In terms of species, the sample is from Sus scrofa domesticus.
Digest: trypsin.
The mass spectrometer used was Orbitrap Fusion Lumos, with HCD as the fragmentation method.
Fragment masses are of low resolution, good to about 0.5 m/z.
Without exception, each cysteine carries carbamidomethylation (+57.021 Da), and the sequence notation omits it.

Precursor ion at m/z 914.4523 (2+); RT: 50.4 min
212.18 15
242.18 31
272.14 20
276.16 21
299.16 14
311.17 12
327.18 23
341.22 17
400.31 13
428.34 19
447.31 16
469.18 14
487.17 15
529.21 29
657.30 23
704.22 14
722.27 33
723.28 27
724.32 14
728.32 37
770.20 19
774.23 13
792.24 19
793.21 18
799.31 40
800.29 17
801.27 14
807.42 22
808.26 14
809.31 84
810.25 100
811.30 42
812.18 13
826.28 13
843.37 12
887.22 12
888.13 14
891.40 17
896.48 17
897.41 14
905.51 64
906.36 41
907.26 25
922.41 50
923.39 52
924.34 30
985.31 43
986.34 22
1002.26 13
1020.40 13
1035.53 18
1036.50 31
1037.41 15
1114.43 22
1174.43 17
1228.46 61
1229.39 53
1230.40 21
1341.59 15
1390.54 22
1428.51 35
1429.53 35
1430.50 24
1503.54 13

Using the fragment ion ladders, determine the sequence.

Precursor neutral mass is 1826.890 Da (m/z 914.4523, charge state 2+).

y series, C-terminal end first, starting from the mass of water plus a proton (19.018):
y ion 212.18: +193.16 = a gap, left open
y ion 327.18: +115.00 = D
y ion 529.21: +202.03 = a gap that could be A + M, or D + S, or T + T
y ion 657.30: +128.09 = K/Q
y ion 728.32: +71.02 = A
y ion 799.31: +70.99 = A
y ion 985.31: +186.00 = W
y ion 1114.43: +129.12 = E
y ion 1228.46: +114.03 = N
y ion 1341.59: +113.13 = L/I
y ion 1428.51: +86.92 = S
What remains between the final y ion and the whole peptide (MH+)? 399.39 = a gap, left open

b ladder (N-terminus first), start = proton (1.007):
b ion 272.14: +271.13 = a gap that could be D + R
b ion 487.17: +215.03 = a gap that could be K/Q + S, or N + T
b ion 843.37: +356.20 = a gap, left open

Between the cleavages of b 272.14 and y 1428.51, by the precursor mass: 128.25 = K/Q

Sequence with mass gaps: (271.13 Da)(K/Q)SLNEWAA(K/Q)(202.03 Da)D(193.16 Da). L stands for leucine or isoleucine, which have the same mass.

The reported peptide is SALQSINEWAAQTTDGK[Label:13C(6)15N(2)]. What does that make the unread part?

271.13: SAL, 271.153 by calculation
202.03: TT, 202.095 by calculation
193.16: GK[Label:13C(6)15N(2)], 193.131 by calculation
Its calculated mass is 1826.889 Da, and the precursor gives 1826.890.

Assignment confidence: 0.99
Assigned peaks: y2 +GK[Label:13C(6)15N(2)] = 212.18 | y3 +D = 327.18 | y5 +TT = 529.21 | y6 +Q = 657.30 | y7 +A = 728.32 | y8 +A = 799.31 | y9 +W = 985.31 | y10 +E = 1114.43 | y11 +N = 1228.46 | y12 +I = 1341.59 | y13 +S = 1428.51 | b3 +SAL = 272.14 | b5 +QS = 487.17 | b8 +INE = 843.37 | b5-H2O = 469.18 | b8-NH3 = 826.28 | y8++ or b4 = 400.31 | p-H2O++ = 905.51 | y8 isotope = 800.29 | y9 isotope = 986.34 | y11 isotope = 1229.39 | y13 isotope = 1429.53